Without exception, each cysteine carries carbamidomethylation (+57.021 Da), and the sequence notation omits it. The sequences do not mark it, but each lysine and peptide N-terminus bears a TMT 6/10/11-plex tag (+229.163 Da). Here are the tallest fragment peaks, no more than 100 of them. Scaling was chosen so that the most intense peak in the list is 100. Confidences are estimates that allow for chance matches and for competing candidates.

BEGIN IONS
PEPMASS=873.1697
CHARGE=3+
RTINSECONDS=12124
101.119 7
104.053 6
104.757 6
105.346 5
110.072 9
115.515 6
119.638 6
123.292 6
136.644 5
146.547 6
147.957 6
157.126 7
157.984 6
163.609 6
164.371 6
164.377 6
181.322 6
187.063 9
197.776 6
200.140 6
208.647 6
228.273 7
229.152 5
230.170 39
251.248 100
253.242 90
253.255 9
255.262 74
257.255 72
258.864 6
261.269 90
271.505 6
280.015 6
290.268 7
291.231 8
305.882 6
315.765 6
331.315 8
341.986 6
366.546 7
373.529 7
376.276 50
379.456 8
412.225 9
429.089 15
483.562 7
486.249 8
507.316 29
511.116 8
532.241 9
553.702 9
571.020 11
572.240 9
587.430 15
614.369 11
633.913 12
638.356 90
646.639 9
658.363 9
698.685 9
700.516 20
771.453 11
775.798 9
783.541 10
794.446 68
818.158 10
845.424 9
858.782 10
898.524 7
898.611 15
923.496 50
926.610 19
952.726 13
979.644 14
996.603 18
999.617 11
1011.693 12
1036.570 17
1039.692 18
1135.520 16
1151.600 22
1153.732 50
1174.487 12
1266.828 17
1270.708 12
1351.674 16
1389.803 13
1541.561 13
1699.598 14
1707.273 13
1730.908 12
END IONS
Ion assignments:
m/z 376.276: y1
m/z 507.316: y2
m/z 638.356: y3
m/z 794.446: y5
m/z 923.496: y6
m/z 1036.570: y7
m/z 1151.600: y8
m/z 1351.674: y10
m/z 587.430: b1
m/z 700.516: b2
m/z 926.610: b4
m/z 1039.692: b5
m/z 1153.732: b6
m/z 1266.828: b7
m/z 633.913: b7^2+
m/z 898.611: a4
m/z 1011.693: a5
m/z 104.053: imm M
m/z 230.170: intact tag
Sequence: KLPELNIAEDLEGVMMK
Conf.: 0.99
Modified residues: only the fixed ones; Theoretical neutral mass: 2616.4839 Da; Precursor error: +1.3 ppm; Share of listed intensity explained: 36%; Backbone bonds with an ion: 13 of 16; Protein: Uncharacterized protein (MGAL_10B048345, A0A8B6EE40); Position in protein: 900-916; Neutral mass: 2616.487 Da

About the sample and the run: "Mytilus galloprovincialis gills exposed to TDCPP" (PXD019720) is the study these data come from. Material from Mytilus galloprovincialis was analysed. The sample: run type: fraction series; material: gills; mixed conditions: control, solvent control (acetone) and TDCPP 10 µg/L at 7 and 28 days; extract: high pH reversed-phase peptide fraction; fraction: fraction 5. Digestion of the proteins employed trypsin. Measured on LTQ Orbitrap Elite.